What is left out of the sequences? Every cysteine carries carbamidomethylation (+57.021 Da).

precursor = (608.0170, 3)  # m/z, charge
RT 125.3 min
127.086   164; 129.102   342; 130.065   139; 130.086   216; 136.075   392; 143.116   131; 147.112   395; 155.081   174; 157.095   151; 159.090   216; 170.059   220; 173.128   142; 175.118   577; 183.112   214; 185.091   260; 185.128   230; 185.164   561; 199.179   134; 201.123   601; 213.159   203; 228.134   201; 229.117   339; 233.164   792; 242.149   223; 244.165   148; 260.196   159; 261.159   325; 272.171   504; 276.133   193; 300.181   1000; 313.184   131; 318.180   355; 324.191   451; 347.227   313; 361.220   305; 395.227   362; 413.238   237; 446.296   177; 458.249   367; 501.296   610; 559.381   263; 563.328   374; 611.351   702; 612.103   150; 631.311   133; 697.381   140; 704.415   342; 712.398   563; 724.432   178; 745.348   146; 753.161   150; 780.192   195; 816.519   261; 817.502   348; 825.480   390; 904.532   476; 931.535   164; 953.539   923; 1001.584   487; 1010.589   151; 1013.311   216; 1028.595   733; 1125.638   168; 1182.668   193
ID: EVIAVQGPPDGTVLVSIK (firm)
Formula: C82H140N20O26 | Mass error: +2.4 ppm | Bond coverage: 12 of 17 | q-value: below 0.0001 | Source protein: Synaptojanin-1 (Synj1, Q8CHC4) | Residues: 884-901 | Protein's organism: Mus musculus | Neutral mass: 1821.029 Da | Residues the ladder does not order: E1-V2, I3-A4, V5-Q6, G11-V13
Peak annotations:
m/z 129.102: y1-H2O
m/z 130.086: y1-NH3
m/z 147.112: y1
m/z 201.123: a2
m/z 229.117: b2
m/z 260.196: y2
m/z 324.191: b3-H2O
m/z 347.227: y3
m/z 395.227: b4-H2O
m/z 413.238: b4
m/z 446.296: y4
m/z 559.381: y5
m/z 563.328: y11(2+)
m/z 697.381: b7
m/z 816.519: y8
m/z 931.535: y9
m/z 1010.589: y10-H2O
m/z 1028.595: y10
m/z 1125.638: y11
m/z 1182.668: y12
Likely also present: LFGALTPLEPR (2+, m/z 607.35): y1 175.118, b2 261.159, y2 272.171, b3 318.180, y5 611.351, y6 712.398, y7 825.480, y9 953.539

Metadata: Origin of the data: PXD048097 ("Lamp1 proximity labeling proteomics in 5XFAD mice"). Species sampled: Mus musculus. Proximity-labeled proteins enriched, separated by gel; gel slices reduced (DTT), alkylated (iodoacetamide), trypsin-digested in-gel, peptides extracted with 80% ACN/0.1% TFA; LC-MS/MS on Q Exactive. Sample conditions: treatment: proximity labeling with Lamp1 bait. The enzyme used for digestion was trypsin. Instrument: Q Exactive; fragmentation: HCD.